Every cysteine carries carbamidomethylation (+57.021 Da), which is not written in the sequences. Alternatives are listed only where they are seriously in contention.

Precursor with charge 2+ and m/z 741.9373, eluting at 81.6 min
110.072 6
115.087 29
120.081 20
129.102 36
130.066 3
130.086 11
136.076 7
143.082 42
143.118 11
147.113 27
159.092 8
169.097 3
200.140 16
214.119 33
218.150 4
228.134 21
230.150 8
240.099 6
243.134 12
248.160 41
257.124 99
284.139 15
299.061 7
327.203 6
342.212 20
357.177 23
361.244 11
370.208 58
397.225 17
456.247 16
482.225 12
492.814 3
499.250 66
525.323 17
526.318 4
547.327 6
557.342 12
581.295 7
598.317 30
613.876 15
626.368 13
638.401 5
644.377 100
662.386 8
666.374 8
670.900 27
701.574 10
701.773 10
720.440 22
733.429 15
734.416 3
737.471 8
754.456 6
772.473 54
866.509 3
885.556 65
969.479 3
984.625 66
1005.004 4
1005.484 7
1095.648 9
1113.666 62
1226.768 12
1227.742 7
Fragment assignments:
y1 +K 147.11
y2 +T 248.16
y3 +I 361.24
y4 +W 547.33
y5 +P 644.38
y6 +K 772.47
y7 +I 885.56
y8 +V 984.63
y8²⁺ 492.81
y9 +E 1113.67
y9²⁺ 557.34
y10²⁺ +L 613.88
y11²⁺ +N 670.90
b1 +[+43.0058]-V 143.08
b2 +N 257.12
b3 +L 370.21
b4 +E 499.25
b5 +V 598.32
y1-H2O 129.10
y1-NH3 130.09
y2-H2O 230.15
y5-H2O 626.37
y6-H2O 754.46
y9-H2O 1095.65
y11-NH3²⁺ 662.39
b2-NH3 240.10
b4-NH3 482.23
b5-NH3 581.30
a1 115.09
a3 342.21
precursor-NH3²⁺ 733.43
internal-NL-CO 200.14
internal-NL 228.13
internal-LE 243.13
internal-PW 284.14
internal-NLE 357.18
internal-PWI 397.23
internal-NLEV 456.25
immonium W 159.09
Candidate peptides:
#1 [+43.0058]-VNLEVIKPWITK: 99%
Molecular formula: C70H115N17O18
Theoretical neutral mass: 1481.8606 Da
Intensity explained: 83%
Bond coverage: 11 of 11
From protein: Serine/arginine repetitive matrix protein 1 (SRRM1, Q8IYB3)
Protein positions: 43-54
Organism: Homo sapiens
Measured neutral mass: 1481.860 Da
Order not fixed by the main ion series: none

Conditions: Source species: Homo sapiens. enzyme=trypsin. How were the ions fragmented? By HCD.